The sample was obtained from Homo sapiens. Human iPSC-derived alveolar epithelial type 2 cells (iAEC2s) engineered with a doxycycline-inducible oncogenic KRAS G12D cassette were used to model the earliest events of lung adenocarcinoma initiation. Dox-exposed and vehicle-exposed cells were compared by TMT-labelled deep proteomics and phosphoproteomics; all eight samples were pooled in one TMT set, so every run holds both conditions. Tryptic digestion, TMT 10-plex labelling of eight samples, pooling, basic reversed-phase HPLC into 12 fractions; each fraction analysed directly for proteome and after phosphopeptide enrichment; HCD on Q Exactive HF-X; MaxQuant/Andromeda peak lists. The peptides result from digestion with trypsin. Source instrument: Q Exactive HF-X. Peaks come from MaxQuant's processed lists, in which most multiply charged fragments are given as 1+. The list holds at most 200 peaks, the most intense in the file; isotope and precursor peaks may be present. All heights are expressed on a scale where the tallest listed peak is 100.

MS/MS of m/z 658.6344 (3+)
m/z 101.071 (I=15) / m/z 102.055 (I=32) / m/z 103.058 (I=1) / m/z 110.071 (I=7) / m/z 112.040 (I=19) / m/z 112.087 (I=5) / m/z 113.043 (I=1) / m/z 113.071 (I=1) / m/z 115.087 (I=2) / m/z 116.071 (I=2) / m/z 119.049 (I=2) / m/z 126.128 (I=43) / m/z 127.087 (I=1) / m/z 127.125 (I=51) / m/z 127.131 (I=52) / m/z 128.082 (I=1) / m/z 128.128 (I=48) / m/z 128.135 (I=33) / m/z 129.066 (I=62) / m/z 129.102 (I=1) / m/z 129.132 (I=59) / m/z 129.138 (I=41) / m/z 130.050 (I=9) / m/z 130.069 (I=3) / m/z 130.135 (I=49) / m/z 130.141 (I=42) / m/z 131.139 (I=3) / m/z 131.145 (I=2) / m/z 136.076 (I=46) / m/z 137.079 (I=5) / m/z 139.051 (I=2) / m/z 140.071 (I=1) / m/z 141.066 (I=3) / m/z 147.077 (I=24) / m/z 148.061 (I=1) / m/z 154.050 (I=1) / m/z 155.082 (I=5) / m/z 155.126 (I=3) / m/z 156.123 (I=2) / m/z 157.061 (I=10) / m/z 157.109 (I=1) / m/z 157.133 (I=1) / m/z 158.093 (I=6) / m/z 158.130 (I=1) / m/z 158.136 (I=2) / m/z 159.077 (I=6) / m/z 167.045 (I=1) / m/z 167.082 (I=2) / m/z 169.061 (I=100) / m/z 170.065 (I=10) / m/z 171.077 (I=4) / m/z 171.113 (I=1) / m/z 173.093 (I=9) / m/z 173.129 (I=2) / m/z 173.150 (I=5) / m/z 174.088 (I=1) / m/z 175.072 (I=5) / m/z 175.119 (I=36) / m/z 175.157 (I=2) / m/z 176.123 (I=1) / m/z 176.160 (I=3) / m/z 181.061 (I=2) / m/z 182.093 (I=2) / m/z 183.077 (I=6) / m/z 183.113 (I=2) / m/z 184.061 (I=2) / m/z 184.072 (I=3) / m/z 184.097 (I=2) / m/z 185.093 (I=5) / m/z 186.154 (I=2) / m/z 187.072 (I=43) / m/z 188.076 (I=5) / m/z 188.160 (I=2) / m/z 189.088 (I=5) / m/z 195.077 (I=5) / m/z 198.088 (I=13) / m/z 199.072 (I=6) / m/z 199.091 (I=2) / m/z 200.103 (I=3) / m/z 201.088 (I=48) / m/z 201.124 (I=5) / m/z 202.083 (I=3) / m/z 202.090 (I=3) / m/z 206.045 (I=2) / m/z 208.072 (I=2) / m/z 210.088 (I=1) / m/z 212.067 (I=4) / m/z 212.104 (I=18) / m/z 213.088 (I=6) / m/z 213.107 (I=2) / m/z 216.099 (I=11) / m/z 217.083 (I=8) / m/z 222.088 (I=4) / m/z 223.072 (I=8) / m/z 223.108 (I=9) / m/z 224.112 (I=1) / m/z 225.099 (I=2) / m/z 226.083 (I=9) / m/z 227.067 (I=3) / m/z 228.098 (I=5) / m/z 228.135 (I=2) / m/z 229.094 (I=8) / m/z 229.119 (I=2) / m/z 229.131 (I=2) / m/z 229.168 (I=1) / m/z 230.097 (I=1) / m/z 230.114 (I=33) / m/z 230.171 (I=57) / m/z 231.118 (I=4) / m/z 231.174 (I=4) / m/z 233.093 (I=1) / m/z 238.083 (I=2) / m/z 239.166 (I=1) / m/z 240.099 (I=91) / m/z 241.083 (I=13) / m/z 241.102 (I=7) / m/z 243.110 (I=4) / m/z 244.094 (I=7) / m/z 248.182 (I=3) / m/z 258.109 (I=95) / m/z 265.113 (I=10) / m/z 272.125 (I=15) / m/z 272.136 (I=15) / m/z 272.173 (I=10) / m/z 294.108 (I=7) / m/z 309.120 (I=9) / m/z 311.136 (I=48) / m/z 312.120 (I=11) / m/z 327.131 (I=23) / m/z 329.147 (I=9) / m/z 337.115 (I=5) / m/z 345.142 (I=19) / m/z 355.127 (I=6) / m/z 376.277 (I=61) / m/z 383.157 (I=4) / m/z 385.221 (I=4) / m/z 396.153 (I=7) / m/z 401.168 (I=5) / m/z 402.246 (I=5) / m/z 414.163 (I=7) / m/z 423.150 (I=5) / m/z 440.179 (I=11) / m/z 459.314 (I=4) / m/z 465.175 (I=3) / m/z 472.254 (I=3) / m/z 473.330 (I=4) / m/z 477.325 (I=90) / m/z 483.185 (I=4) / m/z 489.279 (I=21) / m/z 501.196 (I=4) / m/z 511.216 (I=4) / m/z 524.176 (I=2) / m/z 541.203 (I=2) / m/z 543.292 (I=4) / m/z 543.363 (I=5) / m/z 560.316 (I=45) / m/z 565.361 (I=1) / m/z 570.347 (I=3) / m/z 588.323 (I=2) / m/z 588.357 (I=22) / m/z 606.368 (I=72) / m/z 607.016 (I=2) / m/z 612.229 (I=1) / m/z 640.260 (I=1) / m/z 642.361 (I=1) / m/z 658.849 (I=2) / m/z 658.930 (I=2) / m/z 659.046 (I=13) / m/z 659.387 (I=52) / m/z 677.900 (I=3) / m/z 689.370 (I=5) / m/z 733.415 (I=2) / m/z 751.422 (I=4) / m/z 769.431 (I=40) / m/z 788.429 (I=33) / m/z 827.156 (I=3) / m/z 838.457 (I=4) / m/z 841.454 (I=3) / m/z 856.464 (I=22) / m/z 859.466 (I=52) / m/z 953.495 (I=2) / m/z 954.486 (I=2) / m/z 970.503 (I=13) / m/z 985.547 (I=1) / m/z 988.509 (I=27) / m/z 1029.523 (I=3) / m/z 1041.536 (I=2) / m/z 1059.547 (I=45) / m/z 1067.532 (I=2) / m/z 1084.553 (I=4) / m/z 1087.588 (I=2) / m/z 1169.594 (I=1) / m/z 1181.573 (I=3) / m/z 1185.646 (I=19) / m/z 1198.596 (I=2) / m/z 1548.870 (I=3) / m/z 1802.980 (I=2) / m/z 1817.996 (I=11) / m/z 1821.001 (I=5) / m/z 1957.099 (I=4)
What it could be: {"(+42.01)-SGASSSEQNNNSYETK(+229.16)": "99%"}
PTMs: acetylation on the N-terminus and a TMT 6/10/11-plex tag on K16
Calculated monoisotopic mass: 1972.8813 Da
Intensity explained: 62%
Bond coverage: 11 of 15
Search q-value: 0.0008
Protein: 6-phosphofructo-2-kinase/fructose-2,6-bisphosphatase 2 (PFKFB2, O60825)
Position in protein: 2-17
Protein's organism: Homo sapiens
Observed mass: 1972.881 Da
Order not shown by the fragments: S1-G2, S5-Q8
Labelled peaks: {"376.277": "y1", "477.325": "y2", "239.166": "y2^2", "606.368": "y3", "769.431": "y4", "385.221": "y4^2", "856.464": "y5", "970.503": "y6", "1084.553": "y7", "1198.596": "y8", "187.072": "b2", "258.109": "b3", "345.142": "b4", "459.314": "y2-H2O", "588.357": "y3-H2O", "751.422": "y4-H2O", "838.457": "y5-H2O", "1067.532": "y7-NH3", "1181.573": "y8-NH3", "169.061": "b2-H2O", "240.099": "b3-H2O", "327.131": "b4-H2O", "414.163": "b5-H2O", "501.196": "b6-H2O", "102.055": "a1", "159.077": "a2", "230.114": "a3", "129.066": "GA internal", "147.077": "SS-CO internal", "157.061": "SS-H2O internal", "174.088": "NS-CO internal", "175.072": "SS internal", "184.072": "NS-H2O internal", "189.088": "SE-CO internal", "198.088": "GAS-H2O internal", "199.072": "SE-H2O internal", "202.083": "NS internal", "216.099": "GAS internal", "217.083": "SE internal", "229.094": "NN internal", "243.110": "QN internal", "101.071": "imm(Q)", "136.076": "imm(Y)", "230.171": "tag ion", "126.128": "reporter ion", "127.125": "reporter ion", "127.131": "reporter ion", "128.128": "reporter ion", "128.135": "reporter ion", "129.132": "reporter ion", "129.138": "reporter ion", "130.135": "reporter ion", "130.141": "reporter ion", "131.139": "reporter ion", "131.145": "reporter ion", "103.058": "a1 iso1", "137.079": "imm(Y) iso1", "170.065": "b2-H2O iso1", "188.076": "b2 iso1", "199.091": "GAS-H2O internal iso1", "231.118": "a3 iso1", "231.174": "tag ion iso1", "241.102": "b3-H2O iso1"}